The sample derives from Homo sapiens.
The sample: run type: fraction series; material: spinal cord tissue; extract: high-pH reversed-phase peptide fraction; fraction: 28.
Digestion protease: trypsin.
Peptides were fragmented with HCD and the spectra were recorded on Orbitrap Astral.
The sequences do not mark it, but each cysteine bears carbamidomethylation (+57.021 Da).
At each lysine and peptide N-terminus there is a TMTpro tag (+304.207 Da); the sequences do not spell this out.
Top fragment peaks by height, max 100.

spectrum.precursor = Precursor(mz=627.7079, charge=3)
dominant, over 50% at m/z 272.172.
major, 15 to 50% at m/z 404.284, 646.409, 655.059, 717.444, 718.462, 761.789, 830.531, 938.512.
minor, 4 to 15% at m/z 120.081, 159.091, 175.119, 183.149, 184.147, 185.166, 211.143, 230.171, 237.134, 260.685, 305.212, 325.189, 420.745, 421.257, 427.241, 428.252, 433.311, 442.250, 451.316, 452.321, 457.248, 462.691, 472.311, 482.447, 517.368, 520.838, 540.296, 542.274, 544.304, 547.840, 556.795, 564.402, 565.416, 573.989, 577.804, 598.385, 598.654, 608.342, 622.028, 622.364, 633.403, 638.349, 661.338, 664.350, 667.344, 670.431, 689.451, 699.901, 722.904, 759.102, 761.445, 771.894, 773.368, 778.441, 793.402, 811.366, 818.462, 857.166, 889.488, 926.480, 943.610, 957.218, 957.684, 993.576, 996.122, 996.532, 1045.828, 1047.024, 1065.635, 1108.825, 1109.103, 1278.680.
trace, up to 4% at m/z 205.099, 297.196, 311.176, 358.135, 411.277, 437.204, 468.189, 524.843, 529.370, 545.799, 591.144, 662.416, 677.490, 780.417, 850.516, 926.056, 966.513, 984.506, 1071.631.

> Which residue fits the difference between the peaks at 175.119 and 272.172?
Spacing 97.053 -> proline (P), residue mass 97.053.

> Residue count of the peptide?
Residue count: 14.

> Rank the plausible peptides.
VLEAILPLVQNDPR [99%]

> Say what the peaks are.
y2 = 272.17, b4 = 717.44, y8 = 938.51, b5 = 830.53, b3 = 646.41, b1 = 404.28, y1 = 175.12, tag ion = 305.21, prec-NH3+++ 13C = 622.36, b2 = 517.37, prec-NH3+++ = 622.03, internal-PLVQND = 667.34, a4 = 689.45, b6 = 943.61, internal-QND = 358.14

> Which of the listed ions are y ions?
y1, y2 and y8.

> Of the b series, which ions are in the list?
b1, b2, b3, b4, b5 and b6.

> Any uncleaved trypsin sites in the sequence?
None present.

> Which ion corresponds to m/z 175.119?
m/z 175.119 is y1: the last residue (R), charge 1+.